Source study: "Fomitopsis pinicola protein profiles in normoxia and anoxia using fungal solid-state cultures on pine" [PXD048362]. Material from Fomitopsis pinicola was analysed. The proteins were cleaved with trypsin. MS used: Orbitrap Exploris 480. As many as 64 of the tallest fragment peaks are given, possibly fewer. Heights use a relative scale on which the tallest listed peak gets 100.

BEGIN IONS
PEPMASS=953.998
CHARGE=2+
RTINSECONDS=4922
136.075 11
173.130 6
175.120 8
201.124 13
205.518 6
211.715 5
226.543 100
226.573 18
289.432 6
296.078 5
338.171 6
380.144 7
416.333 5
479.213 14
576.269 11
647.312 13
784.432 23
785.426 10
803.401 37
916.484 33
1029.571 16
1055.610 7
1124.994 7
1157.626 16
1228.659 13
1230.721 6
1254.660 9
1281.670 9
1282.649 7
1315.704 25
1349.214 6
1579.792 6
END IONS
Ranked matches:
1. VTYDLSAQLLGVAGSEGAR, almost certain
Modified residues: none | Formula: C82H135N23O29 | Calculated monoisotopic mass: 1905.9796 Da | Share of listed intensity explained: 49% | Cleavages seen: 11 of 18 | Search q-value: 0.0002 | Neutral mass: 1905.981 Da
Annotated peaks: 136.08 is Y immonium | 173.13 is a2+ | 175.12 is y1+ | 201.12 is b2+ | 380.14 is internal TYD | 479.21 is b4+ | 576.27 is y6+ | 647.31 is y7+ | 803.40 is y9+ | 916.48 is y10+ | 1029.57 is y11+ | 1157.63 is y12+ | 1228.66 is y13+ | 1315.70 is y14+